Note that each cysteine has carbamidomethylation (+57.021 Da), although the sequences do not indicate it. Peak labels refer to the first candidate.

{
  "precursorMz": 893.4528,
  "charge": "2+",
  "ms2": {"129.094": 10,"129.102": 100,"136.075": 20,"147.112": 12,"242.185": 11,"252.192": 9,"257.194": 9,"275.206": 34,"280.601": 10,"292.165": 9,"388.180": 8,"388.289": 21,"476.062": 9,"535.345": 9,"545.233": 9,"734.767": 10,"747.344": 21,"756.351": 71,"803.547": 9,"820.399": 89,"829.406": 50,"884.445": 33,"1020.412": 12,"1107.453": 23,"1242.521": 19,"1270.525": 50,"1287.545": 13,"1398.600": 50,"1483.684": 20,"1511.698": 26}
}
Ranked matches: not identified

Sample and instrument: Organisms in this study: Leishmania tarentolae and Trypanosoma cruzi cruzi. Acquisition was done on Q Exactive.